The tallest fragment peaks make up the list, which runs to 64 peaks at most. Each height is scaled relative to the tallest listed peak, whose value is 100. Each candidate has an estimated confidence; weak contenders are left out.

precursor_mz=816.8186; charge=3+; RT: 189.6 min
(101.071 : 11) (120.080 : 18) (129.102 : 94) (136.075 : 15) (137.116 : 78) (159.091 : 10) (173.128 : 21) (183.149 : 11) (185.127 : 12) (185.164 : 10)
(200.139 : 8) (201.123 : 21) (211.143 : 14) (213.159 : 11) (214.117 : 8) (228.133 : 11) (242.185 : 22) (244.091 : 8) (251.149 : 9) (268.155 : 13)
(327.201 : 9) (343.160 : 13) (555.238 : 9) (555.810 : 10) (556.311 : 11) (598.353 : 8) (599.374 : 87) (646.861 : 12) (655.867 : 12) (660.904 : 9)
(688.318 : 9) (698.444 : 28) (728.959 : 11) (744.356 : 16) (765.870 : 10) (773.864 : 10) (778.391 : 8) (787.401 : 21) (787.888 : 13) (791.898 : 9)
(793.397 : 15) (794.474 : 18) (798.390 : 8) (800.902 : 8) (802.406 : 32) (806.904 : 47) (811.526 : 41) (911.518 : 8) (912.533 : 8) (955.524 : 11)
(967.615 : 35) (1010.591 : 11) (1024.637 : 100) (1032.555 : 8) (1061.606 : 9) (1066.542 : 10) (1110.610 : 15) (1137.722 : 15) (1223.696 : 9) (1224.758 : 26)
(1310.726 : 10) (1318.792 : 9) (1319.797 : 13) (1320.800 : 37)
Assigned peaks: 599.374 y5; 698.444 y6 +V; 811.526 y7 +L; 967.615 y9 +GV; 1024.637 y10 +G; 1137.722 y11 +I; 1224.758 y12 +S; 242.185 b2 +IK; 1110.610 b10; 555.810 b10²⁺; 1223.696 b11 +I; 1310.726 b12 +S; 655.867 b12²⁺; 129.102 y1-H2O; 1320.800 y13-NH3; 660.904 y13-NH3²⁺; 646.861 b12-H2O²⁺; 214.117 internal GGV; 228.133 internal IGG; 327.201 internal IGGV; 343.160 internal VEN; 101.071 imm. Q; 556.311 b10²⁺+i
Putative peptide: IKPSTLQVENISIGGVLVPLELK selected as M+1
Estimated confidence: fairly high, 90%
Chemical formula: C112H195N27O33; Calculated monoisotopic mass: 2446.4411 Da; Intensity explained: 51%; Protein: CB1 cannabinoid receptor-interacting protein 1 (CNRIP1, Q96F85); Residues: 52-74; Organism: Homo sapiens; Precursor neutral mass: 2447.434 Da (M+1 peak); Residues the ladder does not order: I1-K2, P3-N10, G15-V16, P19-K23

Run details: Biological source: Homo sapiens. Conditions of this sample: material: cells; strain: 143B.TK- and its rho0 derivative (mixed); method: SILAC labelling, Q Exactive; silac mix: rho0 cells versus parental 143B.TK- cells; fraction: pH 11. Proteins were subjected to digestion with trypsin. Fragmentation: HCD.